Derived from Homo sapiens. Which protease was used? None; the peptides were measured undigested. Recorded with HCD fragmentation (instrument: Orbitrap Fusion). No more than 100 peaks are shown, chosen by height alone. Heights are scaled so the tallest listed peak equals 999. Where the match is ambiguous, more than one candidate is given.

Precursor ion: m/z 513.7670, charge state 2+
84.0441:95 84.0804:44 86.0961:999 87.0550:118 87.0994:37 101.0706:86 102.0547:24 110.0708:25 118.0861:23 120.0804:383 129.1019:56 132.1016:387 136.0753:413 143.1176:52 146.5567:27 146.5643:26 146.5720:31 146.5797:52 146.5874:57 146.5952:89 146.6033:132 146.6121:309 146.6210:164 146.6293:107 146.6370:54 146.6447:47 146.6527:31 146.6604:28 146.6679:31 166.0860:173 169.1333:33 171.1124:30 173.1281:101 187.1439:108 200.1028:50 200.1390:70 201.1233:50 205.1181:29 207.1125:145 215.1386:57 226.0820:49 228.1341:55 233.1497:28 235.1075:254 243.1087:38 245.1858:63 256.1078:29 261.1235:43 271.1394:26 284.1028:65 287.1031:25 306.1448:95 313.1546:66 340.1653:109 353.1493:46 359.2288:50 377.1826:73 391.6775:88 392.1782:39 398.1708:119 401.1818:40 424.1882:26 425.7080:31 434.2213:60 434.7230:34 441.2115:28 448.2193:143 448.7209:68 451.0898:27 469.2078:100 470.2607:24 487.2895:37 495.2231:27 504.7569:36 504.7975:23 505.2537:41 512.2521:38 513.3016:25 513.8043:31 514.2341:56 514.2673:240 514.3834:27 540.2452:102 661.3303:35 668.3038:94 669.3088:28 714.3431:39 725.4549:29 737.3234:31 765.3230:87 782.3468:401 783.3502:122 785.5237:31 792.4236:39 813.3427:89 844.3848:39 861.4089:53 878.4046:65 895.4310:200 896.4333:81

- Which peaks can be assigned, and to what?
  y1+ = 132.10, y2+ = 245.19, y3+ = 359.23, y4+ = 487.29, y7+ = 792.42, b2+ = 235.11, b3+ = 398.17, b4+ = 469.21, b5+ = 540.25, b6+ = 668.30, b7+ = 782.35, b8+ = 895.43, y4-NH3+ = 470.26, b7-NH3+ = 765.32, b8-NH3+ = 878.40, a2+ = 207.11, a4+ = 441.21, a5+ = 512.25, prec-H2O++ = 504.76, prec-NH3++ = 505.25, internal AQ = 200.10, internal NL-CO = 200.14, internal NL = 228.13, internal QN = 243.11, internal AAQ = 271.14, internal AYA = 306.14, internal AYAA = 377.18, immonium Q-NH3 = 84.04, immonium L/I = 86.10, immonium N = 87.06, immonium Q = 101.07, immonium Y = 136.08, immonium L/I isotope = 87.10, b6+ isotope = 669.31, b7+ isotope = 783.35, b8+ isotope = 896.43

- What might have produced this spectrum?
  YAYAAQNLL
Reliability: 99%